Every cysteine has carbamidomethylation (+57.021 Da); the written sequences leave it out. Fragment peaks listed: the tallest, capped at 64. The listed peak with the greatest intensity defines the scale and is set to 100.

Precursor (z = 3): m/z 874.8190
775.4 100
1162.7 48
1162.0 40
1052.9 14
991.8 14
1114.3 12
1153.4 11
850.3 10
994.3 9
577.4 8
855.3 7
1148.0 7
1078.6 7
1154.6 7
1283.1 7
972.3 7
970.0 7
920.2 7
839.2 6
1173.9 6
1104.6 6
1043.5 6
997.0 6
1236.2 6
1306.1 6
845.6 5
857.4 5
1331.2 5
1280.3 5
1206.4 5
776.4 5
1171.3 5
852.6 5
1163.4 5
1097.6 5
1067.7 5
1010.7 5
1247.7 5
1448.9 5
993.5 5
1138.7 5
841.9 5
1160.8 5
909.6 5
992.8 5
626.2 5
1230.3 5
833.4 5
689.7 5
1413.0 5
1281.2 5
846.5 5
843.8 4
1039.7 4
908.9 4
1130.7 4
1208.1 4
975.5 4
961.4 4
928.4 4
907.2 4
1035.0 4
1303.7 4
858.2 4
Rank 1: unknown

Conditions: The sample analysed here came from Mus musculus. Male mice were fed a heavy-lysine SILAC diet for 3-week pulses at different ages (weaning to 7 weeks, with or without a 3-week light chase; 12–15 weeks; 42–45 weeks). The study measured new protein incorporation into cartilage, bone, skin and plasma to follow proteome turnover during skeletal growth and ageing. The sample: treatment: pulsed SILAC heavy lysine diet. The protease used was trypsin. These are CID spectra. Fragment masses are of low resolution, good to about 0.5 m/z.